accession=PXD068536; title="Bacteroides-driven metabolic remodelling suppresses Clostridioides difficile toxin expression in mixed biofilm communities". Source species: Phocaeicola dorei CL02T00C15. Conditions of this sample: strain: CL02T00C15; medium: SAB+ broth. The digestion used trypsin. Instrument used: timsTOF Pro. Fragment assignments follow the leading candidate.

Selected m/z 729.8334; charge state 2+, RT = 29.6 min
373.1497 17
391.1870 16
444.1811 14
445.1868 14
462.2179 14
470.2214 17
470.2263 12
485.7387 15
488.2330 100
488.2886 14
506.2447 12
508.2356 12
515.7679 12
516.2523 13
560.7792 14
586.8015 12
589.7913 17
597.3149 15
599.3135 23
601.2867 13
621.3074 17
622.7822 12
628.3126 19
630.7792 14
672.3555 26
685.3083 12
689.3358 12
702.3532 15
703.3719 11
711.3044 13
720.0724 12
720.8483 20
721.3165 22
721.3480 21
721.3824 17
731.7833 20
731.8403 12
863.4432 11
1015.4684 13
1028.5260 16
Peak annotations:
y3+	391.1870
b4+	444.1811
y4-H2O+	470.2263
y4+	488.2330
y9++	508.2356
y6+	672.3555
prec-NH3++	721.3165
y9+	1015.4684
Top hit: TNNNPDMAIPEDK
Confidence: probable, 90%
Competing matches: none found
PTMs: none | Chemical formula: C59H95N17O24S | Cleavages seen: 4 of 12